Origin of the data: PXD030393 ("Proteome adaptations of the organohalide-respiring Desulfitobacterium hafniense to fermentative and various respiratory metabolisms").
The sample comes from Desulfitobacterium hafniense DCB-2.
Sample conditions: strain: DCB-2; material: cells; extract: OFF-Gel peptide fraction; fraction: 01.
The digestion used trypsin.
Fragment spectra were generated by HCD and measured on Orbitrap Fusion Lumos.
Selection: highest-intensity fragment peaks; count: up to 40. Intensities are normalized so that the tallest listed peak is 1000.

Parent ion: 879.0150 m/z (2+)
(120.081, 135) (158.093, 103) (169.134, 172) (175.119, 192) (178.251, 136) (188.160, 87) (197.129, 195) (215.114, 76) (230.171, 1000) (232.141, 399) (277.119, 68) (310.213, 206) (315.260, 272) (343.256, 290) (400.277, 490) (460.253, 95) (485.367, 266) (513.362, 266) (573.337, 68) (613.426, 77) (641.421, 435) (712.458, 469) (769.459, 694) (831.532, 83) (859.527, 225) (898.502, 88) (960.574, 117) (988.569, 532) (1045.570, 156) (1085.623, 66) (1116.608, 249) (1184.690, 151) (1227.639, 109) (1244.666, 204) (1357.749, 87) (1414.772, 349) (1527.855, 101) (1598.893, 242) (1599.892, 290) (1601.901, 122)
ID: [+229.1629]-LGIQAFEPVLVEGR
Probability correct: 0.99
Modified residues: a TMT 6/10/11-plex tag on the N-terminus
Molecular formula: C78[13C]4H134N19[15N]O22
Mass error: +3.9 ppm
Share of listed intensity explained: 90%
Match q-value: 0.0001
Precursor neutral mass: 1756.015 Da
Annotated peaks:
- F immonium, 120.081
- y1-NH3, 158.093
- PV-CO internal, 169.134
- y1, 175.119
- PV internal, 197.129
- y2-NH3, 215.114
- intact tag, 230.171
- y2, 232.141
- FE internal, 277.119
- PVL internal, 310.213
- a1, 315.260
- b1, 343.256
- b2, 400.277
- y4, 460.253
- a3, 485.367
- b3, 513.362
- y5, 573.337
- a4, 613.426
- b4, 641.421
- b5, 712.458
- y7, 769.459
- a6, 831.532
- b6, 859.527
- y8, 898.502
- a7, 960.574
- b7, 988.569
- y9, 1045.570
- b8, 1085.623
- y10, 1116.608
- b9, 1184.690
- y11-NH3, 1227.639
- y11, 1244.666
- y12, 1357.749
- y13, 1414.772